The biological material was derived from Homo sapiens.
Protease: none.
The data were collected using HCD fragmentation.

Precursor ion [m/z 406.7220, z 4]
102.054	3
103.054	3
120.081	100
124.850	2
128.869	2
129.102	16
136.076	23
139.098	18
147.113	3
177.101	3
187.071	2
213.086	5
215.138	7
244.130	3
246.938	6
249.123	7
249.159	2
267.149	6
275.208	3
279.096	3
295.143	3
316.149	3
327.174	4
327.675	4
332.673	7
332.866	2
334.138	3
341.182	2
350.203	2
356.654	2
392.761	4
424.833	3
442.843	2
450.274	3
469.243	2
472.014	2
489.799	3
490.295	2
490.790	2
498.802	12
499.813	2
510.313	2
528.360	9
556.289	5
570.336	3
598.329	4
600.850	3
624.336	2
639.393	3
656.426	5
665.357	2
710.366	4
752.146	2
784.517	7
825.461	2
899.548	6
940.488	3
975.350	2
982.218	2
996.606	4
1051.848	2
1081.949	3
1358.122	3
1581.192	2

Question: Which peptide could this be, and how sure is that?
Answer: FFEGFPDKQPRKK
Confidence in the match: 0.99

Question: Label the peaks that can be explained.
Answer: 102.054 immonium E; 120.081 immonium F; 129.102 y1-H2O; 147.113 y1; 187.071 int(EG); 213.086 int(PD); 244.130 int(DK); 267.149 a2; 275.208 y2; 295.143 b2; 332.866 y8^3; 334.138 int(FEG); 341.182 int(PDK); 392.761 y6^2; 450.274 y7^2; 469.243 int(PDKQ); 489.799 y8-H2O^2; 490.295 y8-NH3^2; 498.802 y8^2; 510.313 int(KQPR); 528.360 y4; 600.850 y10^2; 639.393 y5-NH3; 656.426 y5; 665.357 y11^2; 784.517 y6; 899.548 y7; 996.606 y8

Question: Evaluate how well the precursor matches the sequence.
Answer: Theoretical m/z = 406.7215, thus error = +1.2 ppm.

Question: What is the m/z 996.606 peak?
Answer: m/z 996.606 is labelled y8, which refers to the last 8 residues (PDKQPRKK), charge 1+.

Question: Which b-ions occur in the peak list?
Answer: b2.